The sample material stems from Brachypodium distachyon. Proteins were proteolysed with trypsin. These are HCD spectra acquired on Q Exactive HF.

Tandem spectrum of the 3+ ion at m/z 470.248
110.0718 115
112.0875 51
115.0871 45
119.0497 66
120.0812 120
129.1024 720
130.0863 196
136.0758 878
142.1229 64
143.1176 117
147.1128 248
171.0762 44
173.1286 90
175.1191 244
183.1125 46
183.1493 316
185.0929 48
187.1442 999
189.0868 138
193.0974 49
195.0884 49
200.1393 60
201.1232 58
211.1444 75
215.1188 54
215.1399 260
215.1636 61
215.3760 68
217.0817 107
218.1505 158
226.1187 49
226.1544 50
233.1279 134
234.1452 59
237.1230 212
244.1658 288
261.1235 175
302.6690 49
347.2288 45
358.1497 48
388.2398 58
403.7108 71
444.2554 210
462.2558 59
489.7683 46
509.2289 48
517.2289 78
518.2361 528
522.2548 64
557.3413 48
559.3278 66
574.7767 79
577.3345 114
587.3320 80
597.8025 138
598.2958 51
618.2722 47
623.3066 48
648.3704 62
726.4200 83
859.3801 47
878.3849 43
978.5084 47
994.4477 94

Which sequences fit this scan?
{"TLSESDKAPYVAK": "99%"}

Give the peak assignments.
y_1 (147.1128), y_2 (218.1505), y_5 (577.3345), y_6 (648.3704), y_9 (978.5084), y_9(2+) (489.7683), y_11(2+) (597.8025), b_2 (215.1399), b_5 (518.2361), y_1-18 (129.1024), y_1-17 (130.0863), y_2-18 (200.1393), y_2-17 (201.1232), b_12-17(2+) (623.3066), a_2 (187.1442), SE-28 internal (189.0868), SE internal (217.0817), PY-28 internal (233.1279), PY internal (261.1235), imm Y (136.0758)

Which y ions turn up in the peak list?
y1, y2, y5, y6, y9 and y11.

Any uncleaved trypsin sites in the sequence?
The enzyme failed to cut after K7, giving a count of 1.

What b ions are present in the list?
b2 and b5.